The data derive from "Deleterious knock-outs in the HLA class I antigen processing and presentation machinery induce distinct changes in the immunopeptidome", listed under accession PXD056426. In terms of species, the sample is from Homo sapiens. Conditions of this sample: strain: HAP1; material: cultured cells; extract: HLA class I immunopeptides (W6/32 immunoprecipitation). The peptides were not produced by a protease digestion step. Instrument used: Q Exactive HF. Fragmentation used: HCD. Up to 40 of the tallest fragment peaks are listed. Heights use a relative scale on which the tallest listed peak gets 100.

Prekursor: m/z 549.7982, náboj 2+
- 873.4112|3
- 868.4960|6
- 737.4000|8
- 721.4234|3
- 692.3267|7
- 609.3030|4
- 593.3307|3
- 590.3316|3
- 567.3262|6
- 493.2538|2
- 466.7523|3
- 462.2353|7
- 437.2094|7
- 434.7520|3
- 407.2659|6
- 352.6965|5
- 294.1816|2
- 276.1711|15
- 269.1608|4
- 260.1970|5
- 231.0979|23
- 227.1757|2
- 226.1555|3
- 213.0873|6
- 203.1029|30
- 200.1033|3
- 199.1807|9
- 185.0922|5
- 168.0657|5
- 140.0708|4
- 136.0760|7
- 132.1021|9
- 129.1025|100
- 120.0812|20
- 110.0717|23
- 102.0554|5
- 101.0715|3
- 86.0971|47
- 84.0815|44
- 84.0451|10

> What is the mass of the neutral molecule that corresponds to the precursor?
First m/z − 1.00728, then × 2: 1097.582 Da.

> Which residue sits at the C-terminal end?
L/I = leucine or isoleucine.

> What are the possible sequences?
1. TEFKADFKL, confident, 99%

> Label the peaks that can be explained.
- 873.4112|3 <?>
- 868.4960|6 <y7>
- 737.4000|8 <?>
- 721.4234|3 <y6>
- 692.3267|7 <b6>
- 609.3030|4 <?>
- 593.3307|3 <y5>
- 590.3316|3 <?>
- 567.3262|6 <?>
- 493.2538|2 <?>
- 466.7523|3 <?>
- 462.2353|7 <internal FKAD>
- 437.2094|7 <?>
- 434.7520|3 <y7^2+>
- 407.2659|6 <y3>
- 352.6965|5 <?>
- 294.1816|2 <?>
- 276.1711|15 <?>
- 269.1608|4 <?>
- 260.1970|5 <y2>
- 231.0979|23 <b2>
- 227.1757|2 <?>
- 226.1555|3 <?>
- 213.0873|6 <b2-18>
- 203.1029|30 <a2>
- 200.1033|3 <?>
- 199.1807|9 <?>
- 185.0922|5 <?>
- 168.0657|5 <?>
- 140.0708|4 <?>
- 136.0760|7 <?>
- 132.1021|9 <y1>
- 129.1025|100 <?>
- 120.0812|20 <imm. F>
- 110.0717|23 <?>
- 102.0554|5 <imm. E>
- 101.0715|3 <?>
- 86.0971|47 <imm. L/I>
- 84.0815|44 <imm. K-17>
- 84.0451|10 <imm. E-18>